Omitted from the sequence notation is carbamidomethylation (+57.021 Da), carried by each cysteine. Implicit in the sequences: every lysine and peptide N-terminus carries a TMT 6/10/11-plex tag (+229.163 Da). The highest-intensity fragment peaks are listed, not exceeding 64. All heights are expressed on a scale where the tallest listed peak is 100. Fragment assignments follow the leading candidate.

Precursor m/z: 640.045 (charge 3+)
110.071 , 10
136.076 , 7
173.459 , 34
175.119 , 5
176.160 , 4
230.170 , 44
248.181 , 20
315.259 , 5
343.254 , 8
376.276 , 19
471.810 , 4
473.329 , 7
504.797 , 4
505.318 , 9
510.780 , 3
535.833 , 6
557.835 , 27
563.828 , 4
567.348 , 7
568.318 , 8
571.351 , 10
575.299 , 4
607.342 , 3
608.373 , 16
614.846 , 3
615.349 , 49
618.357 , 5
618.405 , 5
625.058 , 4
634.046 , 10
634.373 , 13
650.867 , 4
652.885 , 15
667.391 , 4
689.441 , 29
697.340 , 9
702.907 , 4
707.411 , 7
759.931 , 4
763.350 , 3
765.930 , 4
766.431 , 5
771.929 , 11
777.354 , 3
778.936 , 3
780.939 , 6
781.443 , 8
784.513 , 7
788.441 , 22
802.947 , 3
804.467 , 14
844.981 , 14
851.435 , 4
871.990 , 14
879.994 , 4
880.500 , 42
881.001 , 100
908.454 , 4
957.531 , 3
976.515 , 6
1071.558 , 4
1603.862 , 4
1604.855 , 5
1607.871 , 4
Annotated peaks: 230.170 cleaved tag | 315.259 a1 | 343.254 b1 | 376.276 y1 | 471.810 b5^2 | 505.318 y2 | 557.835 b7^2 | 567.348 b4-18 | 615.349 b8^2 | 618.405 y3 | 634.046 p-18^3 | 634.373 p-17^3 | 650.867 b9^2 | 667.391 y8^2 | 689.441 y4 | 702.907 y9^2 | 707.411 b10^2 | 759.931 y10^2 | 771.929 b11^2 | 788.441 y11^2 | 804.467 y5 | 976.515 y7
Rank 1: IGNAKGDDALEK [near certain]
Calculated monoisotopic mass: 1917.1140 Da
Backbone bonds with an ion: 10 of 11
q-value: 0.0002
Organism: Homo sapiens
Measured neutral mass: 1917.113 Da

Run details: Origin (species): Homo sapiens. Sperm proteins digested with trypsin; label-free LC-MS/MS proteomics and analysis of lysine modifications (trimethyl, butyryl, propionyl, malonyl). Experimental condition: material: sperm from semen; clinical group: normal. Peptides were produced with trypsin as the protease. The measurements used Orbitrap Fusion as the mass spectrometer and HCD for fragmentation.